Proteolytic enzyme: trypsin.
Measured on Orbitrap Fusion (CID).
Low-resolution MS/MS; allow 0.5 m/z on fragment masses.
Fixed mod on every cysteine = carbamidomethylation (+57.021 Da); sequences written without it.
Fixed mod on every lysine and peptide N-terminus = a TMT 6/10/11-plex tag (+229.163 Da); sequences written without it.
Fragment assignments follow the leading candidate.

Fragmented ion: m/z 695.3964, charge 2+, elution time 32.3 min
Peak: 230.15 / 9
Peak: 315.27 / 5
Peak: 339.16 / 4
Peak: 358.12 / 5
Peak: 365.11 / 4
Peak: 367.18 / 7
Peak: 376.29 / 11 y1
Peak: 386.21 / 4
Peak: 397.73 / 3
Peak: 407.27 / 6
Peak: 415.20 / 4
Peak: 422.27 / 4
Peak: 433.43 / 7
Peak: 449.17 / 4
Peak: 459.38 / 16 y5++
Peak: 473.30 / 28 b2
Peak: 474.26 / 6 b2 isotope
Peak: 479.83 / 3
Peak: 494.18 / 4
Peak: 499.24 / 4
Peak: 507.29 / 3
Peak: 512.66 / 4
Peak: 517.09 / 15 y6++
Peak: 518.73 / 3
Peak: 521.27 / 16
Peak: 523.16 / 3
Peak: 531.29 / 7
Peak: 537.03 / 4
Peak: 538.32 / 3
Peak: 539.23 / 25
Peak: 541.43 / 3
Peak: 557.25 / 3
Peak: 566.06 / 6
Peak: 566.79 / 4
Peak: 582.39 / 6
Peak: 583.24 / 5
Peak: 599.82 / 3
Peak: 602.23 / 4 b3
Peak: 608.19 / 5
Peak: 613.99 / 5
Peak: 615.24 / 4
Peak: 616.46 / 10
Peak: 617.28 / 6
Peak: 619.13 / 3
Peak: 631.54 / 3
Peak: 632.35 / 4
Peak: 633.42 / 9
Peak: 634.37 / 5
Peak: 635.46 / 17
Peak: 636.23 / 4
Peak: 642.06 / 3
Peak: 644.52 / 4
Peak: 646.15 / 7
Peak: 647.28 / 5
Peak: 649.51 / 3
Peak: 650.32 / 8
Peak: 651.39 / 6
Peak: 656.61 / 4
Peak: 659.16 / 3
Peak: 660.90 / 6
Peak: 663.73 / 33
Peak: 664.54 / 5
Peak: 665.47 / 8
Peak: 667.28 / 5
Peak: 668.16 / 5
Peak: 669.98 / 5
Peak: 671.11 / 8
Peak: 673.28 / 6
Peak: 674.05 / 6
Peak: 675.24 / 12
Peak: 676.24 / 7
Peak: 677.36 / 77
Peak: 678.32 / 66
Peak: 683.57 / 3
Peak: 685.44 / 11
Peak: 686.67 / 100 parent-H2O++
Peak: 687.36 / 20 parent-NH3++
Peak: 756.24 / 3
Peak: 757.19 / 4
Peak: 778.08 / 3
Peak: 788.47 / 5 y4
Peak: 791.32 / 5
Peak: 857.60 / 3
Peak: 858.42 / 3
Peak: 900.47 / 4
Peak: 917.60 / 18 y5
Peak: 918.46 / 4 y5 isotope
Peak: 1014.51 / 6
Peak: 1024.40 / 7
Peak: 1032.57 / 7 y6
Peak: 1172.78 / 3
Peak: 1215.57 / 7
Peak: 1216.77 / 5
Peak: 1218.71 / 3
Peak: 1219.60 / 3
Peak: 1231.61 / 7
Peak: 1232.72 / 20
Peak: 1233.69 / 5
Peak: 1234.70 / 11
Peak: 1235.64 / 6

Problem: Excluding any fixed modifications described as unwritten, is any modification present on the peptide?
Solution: No, none to report.

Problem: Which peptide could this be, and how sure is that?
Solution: QDEQQRK, 90%

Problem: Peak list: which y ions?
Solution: y1, y4, y5 and y6.

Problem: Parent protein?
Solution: Ribosome-binding protein 1 (RRBP1, Q9P2E9), residues 847 to 853.

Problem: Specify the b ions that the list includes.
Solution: b2 and b3.